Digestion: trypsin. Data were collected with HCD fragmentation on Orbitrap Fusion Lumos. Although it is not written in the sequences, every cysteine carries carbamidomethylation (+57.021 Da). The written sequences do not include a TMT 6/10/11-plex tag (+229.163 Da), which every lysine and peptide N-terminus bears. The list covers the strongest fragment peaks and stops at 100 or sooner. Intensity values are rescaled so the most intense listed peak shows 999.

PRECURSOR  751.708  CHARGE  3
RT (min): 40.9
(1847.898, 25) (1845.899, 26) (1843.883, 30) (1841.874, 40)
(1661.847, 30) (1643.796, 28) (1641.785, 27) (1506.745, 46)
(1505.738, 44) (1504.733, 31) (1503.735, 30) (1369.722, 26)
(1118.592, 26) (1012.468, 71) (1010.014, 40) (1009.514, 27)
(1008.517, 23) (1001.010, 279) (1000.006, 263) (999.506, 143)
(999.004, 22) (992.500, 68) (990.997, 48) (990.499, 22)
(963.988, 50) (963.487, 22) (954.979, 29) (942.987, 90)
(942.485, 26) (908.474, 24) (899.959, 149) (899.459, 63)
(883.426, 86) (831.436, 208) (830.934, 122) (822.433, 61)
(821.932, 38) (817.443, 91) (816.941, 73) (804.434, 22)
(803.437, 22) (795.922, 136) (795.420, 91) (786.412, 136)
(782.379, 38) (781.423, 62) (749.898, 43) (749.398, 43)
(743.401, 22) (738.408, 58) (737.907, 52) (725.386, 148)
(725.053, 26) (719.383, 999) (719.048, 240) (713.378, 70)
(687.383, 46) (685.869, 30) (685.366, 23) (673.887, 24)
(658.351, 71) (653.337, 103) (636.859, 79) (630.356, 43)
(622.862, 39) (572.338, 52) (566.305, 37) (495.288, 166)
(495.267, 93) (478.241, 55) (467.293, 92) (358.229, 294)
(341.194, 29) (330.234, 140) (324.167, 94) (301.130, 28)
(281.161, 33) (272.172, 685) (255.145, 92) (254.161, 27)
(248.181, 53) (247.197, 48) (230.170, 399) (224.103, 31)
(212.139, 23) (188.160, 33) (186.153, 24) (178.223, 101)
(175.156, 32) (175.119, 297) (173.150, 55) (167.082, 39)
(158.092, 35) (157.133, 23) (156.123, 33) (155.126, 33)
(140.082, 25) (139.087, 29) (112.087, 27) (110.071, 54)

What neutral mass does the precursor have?
2252.102 Da, obtained as 3 × (m/z − 1.00728).

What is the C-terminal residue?
Arginine, symbol R.

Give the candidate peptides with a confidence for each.
1) QHYQKETESAPGS(ph)PR (99%)

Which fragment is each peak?
110.07 = Imm-H; 112.09 = Imm-R-NH3; 158.09 = y1-NH3; 175.12 = y1; 230.17 = cleaved tag; 254.16 = y2-H2O; 255.15 = y2-NH3; 272.17 = y2; 301.13 = int HY; 330.23 = a1; 341.19 = y3-H3PO4; 358.23 = b1; 467.29 = a2; 495.27 = y5-H3PO4; 495.29 = b2; 566.31 = y6-H3PO4; 572.34 = b5(2+); 630.36 = a3; 636.86 = b6(2+); 653.34 = y7-H3PO4; 658.35 = b3; 685.37 = y11-H3PO4(2+); 685.87 = y11-H3PO4(2+)+i; 687.38 = b7(2+); 719.05 = prec-H3PO4(3+); 749.40 = y12-H3PO4(2+); 749.90 = y12-H3PO4(2+)+i; 782.38 = y8-H3PO4; 786.41 = b4; 795.42 = b9(2+); 795.92 = b9(2+)+i; 821.93 = b10-H2O(2+); 822.43 = b10-NH3(2+); 830.93 = b10(2+); 831.44 = b10(2+)+i; 883.43 = y9-H3PO4; 899.46 = b12-NH3(2+); 942.49 = b13-H3PO4(2+); 1012.47 = y10-H3PO4; 1369.72 = y11-H3PO4

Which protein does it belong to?
La-related protein 1 (Larp1, Q6ZQ58), residues 486 to 500.